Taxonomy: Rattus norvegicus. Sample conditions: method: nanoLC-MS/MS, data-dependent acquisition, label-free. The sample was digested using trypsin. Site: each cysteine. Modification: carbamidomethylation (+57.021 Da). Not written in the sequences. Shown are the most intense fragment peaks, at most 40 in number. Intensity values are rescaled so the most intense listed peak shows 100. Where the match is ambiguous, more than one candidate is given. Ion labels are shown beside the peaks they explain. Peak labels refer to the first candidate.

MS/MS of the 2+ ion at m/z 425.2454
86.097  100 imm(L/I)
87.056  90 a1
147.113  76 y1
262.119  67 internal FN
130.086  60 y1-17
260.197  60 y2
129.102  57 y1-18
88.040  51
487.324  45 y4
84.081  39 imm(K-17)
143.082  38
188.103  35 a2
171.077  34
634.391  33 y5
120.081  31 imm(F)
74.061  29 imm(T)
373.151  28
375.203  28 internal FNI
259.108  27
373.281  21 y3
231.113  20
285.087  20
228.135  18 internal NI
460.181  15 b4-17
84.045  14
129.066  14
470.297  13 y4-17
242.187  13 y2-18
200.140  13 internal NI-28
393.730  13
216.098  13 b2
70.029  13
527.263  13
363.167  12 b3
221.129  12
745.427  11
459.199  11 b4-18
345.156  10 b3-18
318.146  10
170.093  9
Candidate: NTFNILK
Probability: 99%
Formula: C39H64N10O11; Error: +0.8 ppm; Bond coverage: 5 of 6; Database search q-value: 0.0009; Peptide ends: one end was not made by the enzyme; Order not fixed by the main ion series: N1-T2